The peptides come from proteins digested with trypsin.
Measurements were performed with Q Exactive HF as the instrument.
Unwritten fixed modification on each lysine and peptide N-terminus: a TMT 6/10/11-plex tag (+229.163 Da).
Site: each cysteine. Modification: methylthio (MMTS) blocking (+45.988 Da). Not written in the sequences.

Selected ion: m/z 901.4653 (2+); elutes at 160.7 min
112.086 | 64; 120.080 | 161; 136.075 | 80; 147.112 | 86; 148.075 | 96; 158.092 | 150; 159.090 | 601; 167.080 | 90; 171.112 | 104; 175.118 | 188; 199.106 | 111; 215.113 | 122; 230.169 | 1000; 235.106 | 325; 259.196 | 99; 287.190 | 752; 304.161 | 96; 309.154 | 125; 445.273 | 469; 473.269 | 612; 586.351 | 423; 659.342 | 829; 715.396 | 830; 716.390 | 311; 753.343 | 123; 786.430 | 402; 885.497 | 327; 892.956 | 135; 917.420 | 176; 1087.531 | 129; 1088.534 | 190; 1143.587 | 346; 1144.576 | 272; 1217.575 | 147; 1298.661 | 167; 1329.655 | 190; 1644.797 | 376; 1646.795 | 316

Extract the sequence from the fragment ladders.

Precursor record: m/z 901.4653 | charge 2+ | neutral mass 1800.916 Da.

Reading the y ions from the C-terminus, with water plus a proton (19.018) as the start:
y1 175.118: +156.100 = R
y ion 659.342: +484.224 = a stretch that the mass alone does not identify
y ion 917.420: +258.078 = maybe E + E
y ion 1087.531: +170.111 = possibly A + V, or G + L/I (order not shown)
y ion 1329.655: +242.124 = possibly E + L/I (order not shown)
Between the last y ion and the whole peptide (MH+): 472.27 = possibly D + Q, or E + N, or G + W, after taking off the terminal +229.16 (order not shown)

b series, reading in from the N-terminus, initial value a proton (1.007):
b1 287.190: +286.183 = G with the terminal +229.16
b2 473.269: +186.079 = W
b3 586.351: +113.082 = L/I
b4 715.396: +129.045 = E
b5 786.430: +71.034 = A
b6 885.497: +99.067 = V
b8 1143.587: +258.090 = maybe E + E

So far the sequence reads GWLEAV{258.090}{484.224}R, with masses in place of the unread parts. Leu and Ile weigh the same, so both are written L.

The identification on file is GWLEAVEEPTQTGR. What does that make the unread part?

258.090 Da is EE, whose residues add up to 258.085.
484.224 Da is PTQTG, whose residues add up to 484.228.
Peptide mass: 1800.921 Da (calculated).

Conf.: confident, 99%
Assigned peaks:
tag ion: 230.169
b4: 715.396
y6: 659.342
b1: 287.190
b2: 473.269
W immonium: 159.090
a2: 445.273
b3: 586.351
b5: 786.430
b8: 1143.587
b6: 885.497
y12: 1329.655
y1: 175.118
y8: 917.420
y1-17: 158.092
parent-17^2: 892.956
y10: 1087.531
y2-17: 215.113
PT internal: 199.106
AV internal: 171.112
a1: 259.196
R-17 immonium: 112.086